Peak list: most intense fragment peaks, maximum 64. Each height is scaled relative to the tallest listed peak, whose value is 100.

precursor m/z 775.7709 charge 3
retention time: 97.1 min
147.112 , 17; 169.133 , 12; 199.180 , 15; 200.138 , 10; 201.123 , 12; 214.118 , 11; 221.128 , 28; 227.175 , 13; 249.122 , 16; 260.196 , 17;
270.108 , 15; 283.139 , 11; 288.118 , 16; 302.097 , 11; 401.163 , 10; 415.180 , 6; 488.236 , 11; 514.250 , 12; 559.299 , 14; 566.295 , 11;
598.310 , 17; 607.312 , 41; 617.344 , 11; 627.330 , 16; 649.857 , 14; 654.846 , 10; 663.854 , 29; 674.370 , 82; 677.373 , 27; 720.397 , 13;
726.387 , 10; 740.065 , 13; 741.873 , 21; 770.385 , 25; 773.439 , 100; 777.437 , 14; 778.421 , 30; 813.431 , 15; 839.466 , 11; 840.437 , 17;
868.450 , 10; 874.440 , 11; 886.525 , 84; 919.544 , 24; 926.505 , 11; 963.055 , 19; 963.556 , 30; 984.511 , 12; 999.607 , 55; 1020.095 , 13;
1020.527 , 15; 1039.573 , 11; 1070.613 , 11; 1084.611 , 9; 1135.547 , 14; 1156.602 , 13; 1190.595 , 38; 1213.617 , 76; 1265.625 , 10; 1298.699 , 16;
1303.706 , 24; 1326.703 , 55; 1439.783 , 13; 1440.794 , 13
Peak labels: 147.112 = y1 +K, 260.196 = y2 +L, 617.344 = y5 +DEI, 674.370 = y6 +G, 773.439 = y7 +V, 886.525 = y8 +I, 999.607 = y9 +I, 919.544 = y18++, 963.055 = y19++ +S, 288.118 = b3 +ASE, 488.236 = b5 +LS, 984.511 = b10, 1156.602 = b12 +TA, 1213.617 = b13 +G, 607.312 = b13++, 1326.703 = b14 +I, 663.854 = b14++, 1439.783 = b15 +I, 720.397 = b15++, 270.108 = b3-H2O, 598.310 = b13-H2O++, 654.846 = b14-H2O++, 1298.699 = a14, 199.180 = II-CO internal, 201.123 = LS internal, 227.175 = II internal, 302.097 = GDE internal, 401.163 = VGDE internal, 415.180 = GDEI internal, 963.556 = y19++ 13C, 1440.794 = b15 13C
Best hit: ASELSPGRSVTAGIIIVGDEILK, 99%
Molecular formula: C102H177N27O34
Monoisotopic mass: 2324.2951 Da
Precursor error: -1.8 ppm
Matched intensity: 63%
Bonds covered: 13 of 22
Protein match: FAD synthase (FLAD1, Q8NFF5)
Protein positions: 102-124
Species: Homo sapiens

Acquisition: Sample source (organism): Homo sapiens. Experimental condition: strain: NB4; material: cells; medium: RPMI-1640; method: label-free nanoLC-MS/MS, Q Exactive, Top10 HCD. Protease used: trypsin. Fragmentation: HCD.